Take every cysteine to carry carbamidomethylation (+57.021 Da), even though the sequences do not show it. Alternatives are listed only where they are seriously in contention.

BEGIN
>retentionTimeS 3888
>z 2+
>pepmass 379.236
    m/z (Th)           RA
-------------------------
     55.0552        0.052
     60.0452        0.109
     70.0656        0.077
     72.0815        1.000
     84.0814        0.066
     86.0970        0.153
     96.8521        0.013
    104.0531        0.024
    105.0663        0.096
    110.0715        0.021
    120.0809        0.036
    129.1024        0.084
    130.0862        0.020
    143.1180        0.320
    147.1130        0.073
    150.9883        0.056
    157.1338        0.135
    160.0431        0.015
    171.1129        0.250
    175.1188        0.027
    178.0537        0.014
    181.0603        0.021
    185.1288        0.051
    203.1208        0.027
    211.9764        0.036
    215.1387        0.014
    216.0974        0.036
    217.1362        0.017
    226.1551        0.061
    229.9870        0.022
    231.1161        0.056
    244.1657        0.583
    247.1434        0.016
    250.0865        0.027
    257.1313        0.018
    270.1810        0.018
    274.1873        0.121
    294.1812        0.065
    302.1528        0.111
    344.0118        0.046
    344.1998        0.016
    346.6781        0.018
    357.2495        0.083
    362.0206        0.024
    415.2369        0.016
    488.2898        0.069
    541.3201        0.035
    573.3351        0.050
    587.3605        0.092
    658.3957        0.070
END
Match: VAVMLPK - almost certain
Theoretical neutral mass: 756.4568 Da | Matched intensity: 75% | Backbone bonds with an ion: 6 of 6 | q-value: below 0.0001 | Organism: Pseudomonas aeruginosa | Measured neutral mass: 756.457 Da | Residues whose order the peaks leave open: none
Labelled peaks:
* 147.1130 = y1+
* 244.1657 = y2+
* 357.2495 = y3+
* 488.2898 = y4+
* 587.3605 = y5+
* 294.1812 = y5++
* 658.3957 = y6+
* 171.1129 = b2+
* 270.1810 = b3+
* 129.1024 = y1-H2O+
* 130.0862 = y1-NH3+
* 226.1551 = y2-H2O+
* 143.1180 = a2+
* 203.1208 = VM-CO internal
* 231.1161 = VM internal
* 302.1528 = AVM internal
* 344.1998 = VML internal
* 415.2369 = AVML internal
* 70.0656 = Imm-P
* 72.0815 = Imm-V
* 84.0814 = Imm-K-NH3
* 86.0970 = Imm-L/I
* 104.0531 = Imm-M

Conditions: Organism: Pseudomonas aeruginosa PAO1. Sample conditions: strain: PAO1; material: cell lysate; medium: iron-starvation medium. Cleaved with trypsin. The instrument used was Q Exactive.